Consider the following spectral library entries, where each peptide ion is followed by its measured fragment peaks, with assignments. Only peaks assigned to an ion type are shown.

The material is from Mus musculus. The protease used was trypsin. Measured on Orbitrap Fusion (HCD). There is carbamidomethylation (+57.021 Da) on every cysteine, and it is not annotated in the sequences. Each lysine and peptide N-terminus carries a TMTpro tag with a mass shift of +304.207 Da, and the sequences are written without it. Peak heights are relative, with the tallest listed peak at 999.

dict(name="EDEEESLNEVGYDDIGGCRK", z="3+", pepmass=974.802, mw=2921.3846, mz=[102.06,136.08,228.13,244.09,305.22,434.26,441.25,451.32,497.79,549.29,555.31,678.33,722.86,772.40,807.37,827.92,836.91,864.47,881.50,936.41,969.13,994.58,1005.44,1023.45,1109.61,1118.52,1136.53,1187.57,1224.63,1250.56,1379.62,1380.63,1387.69,1427.70,1444.72,1478.70,1543.79], rel_int=[120,134,106,114,261,350,146,167,999,556,490,446,249,149,273,127,128,142,317,451,287,428,278,372,320,176,275,186,156,224,238,264,109,122,577,141,190], label=["Imm-E","Imm-Y","int(LN)","int(NE)","cleaved tag","b(1)","y(5)++","y(1)","y(6)++","b(2)","y(7)++","b(3)","y(10)++","y(11)++","b(4)","y(12)-H2O++","y(12)++","y(5)-NH3","y(5)","b(5)","precursor-NH3+++","y(6)","b(6)-H2O","b(6)","y(7)","b(7)-H2O","b(7)","y(18)++","y(8)","b(8)","b(9)","b(9) isotope","y(9)","y(10)-NH3","y(10)","b(10)","y(11)"])
Confidence in the match: 0.99

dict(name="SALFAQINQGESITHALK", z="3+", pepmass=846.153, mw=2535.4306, mz=[110.07,120.08,305.22,386.76,392.25,451.32,463.28,564.41,576.37,635.44,723.44,772.50,794.47,873.55,922.53,1035.62,1073.67,1149.66,1259.73], rel_int=[267,272,130,353,163,760,312,727,829,863,824,456,717,489,999,475,185,225,196], label=["Imm-H","Imm-F","cleaved tag","y(4)++","b(1)","y(1)","b(2)","y(2)","b(3)","y(3)","b(4)","y(4)","b(5)","y(5)","b(6)","b(7)","y(7)","b(8)","y(9)"])
Confidence in the match: 0.99

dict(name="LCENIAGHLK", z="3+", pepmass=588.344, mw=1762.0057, mz=[102.06,110.07,167.09,195.09,226.16,266.13,305.22,351.24,379.75,418.30,451.32,564.41,578.33,600.31,707.37,758.49,793.42,821.42,829.53,934.50,1005.54,1062.56], rel_int=[92,490,122,116,63,81,203,213,128,316,999,523,105,101,182,195,78,585,170,195,185,293], label=["Imm-E","Imm-H","int(GH-CO)","int(GH)","y(1)++","int(AGH)","cleaved tag","y(3)++","y(4)++","b(1)","y(1)","y(2)","b(2)","b(8)++","b(3)","y(4)","a(4)","b(4)","y(5)","b(5)","b(6)","b(7)"])
Confidence in the match: 0.99

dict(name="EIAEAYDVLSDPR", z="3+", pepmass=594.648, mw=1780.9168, mz=[102.06,136.08,175.12,201.09,207.11,235.11,254.16,255.15,272.17,279.10,305.22,350.14,434.26,474.23,519.35,547.34,587.32,618.38,686.38,719.43,747.42,801.41,818.46,964.47,1096.55], rel_int=[79,257,102,46,66,32,31,68,999,59,38,44,133,36,26,201,60,210,56,27,355,65,229,32,114], label=["Imm-E","Imm-Y","y(1)","int(AE)","int(AY-CO)","int(AY)","y(2)-H2O","y(2)-NH3","y(2)","int(YD)","cleaved tag","int(AYD)","b(1)","y(4)","a(2)","b(2)","y(5)","b(3)","y(6)","a(4)","b(4)","y(7)","b(5)","y(8)","b(7)"])
Confidence in the match: 0.99